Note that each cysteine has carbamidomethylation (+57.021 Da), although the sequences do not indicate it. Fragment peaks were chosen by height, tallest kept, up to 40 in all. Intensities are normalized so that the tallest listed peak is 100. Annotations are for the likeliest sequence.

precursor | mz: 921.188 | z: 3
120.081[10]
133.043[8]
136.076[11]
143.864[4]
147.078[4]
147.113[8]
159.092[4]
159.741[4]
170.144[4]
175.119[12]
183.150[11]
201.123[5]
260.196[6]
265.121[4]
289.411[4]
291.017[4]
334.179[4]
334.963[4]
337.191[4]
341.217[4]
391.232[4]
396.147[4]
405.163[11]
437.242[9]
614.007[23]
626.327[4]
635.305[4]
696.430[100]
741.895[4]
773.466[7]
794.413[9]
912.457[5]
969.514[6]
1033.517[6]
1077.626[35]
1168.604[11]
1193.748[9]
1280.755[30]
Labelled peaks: 696.43 [y6]; 1077.63 [y10]; 1280.76 [b12]; 120.08 [imm(F)]; 437.24 [internal-PPLE]; 1193.75 [b11]; 147.11 [y1]; 133.04 [imm(C(cam))]; 773.47 [b7]; 260.20 [y2]; 201.12 [internal-LS]
Proposed sequence: [Gln->pyro-Glu]-QPPLVVRPPLLSPFCPNGLPPLEIK
Match confidence: 0.90
Formula: C131H209N31O32S
Calculated monoisotopic mass: 2760.5401 Da
Explained intensity: 57%
Bonds covered: 7 of 24
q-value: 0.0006
Source protein: Uncharacterized protein (Tb05.30H13.160, Q57VE1)
Residues: 112-136

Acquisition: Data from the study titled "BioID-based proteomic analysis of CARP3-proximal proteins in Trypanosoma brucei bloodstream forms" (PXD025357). Sample organism: Trypanosoma brucei. Conditions of this sample: material: cells; time: bloodstream form. Digestion protease: trypsin. The instrument in this experiment was Q Exactive. Fragments with a clear isotope pattern were recalculated as singly charged ions.